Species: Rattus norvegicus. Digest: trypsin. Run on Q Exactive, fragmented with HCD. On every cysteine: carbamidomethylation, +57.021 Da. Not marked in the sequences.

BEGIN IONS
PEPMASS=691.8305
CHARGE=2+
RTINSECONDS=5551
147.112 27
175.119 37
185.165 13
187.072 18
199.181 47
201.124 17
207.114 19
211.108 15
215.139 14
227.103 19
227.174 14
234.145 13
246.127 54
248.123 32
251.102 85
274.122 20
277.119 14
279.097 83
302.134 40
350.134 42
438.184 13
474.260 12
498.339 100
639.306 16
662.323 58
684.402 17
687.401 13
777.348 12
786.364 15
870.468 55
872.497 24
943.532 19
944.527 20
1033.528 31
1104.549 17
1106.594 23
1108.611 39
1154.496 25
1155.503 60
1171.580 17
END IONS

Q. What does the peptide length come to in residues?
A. 12 residues long.

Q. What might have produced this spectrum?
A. DYAYGEADPLIR, probability 0.99

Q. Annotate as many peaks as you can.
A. 498.339 y4, 251.102 a2, 279.097 b2, 870.468 y8, 350.134 b3, 175.119 y1, 1033.528 y9, 684.402 y6

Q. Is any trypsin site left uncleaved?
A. No site was missed.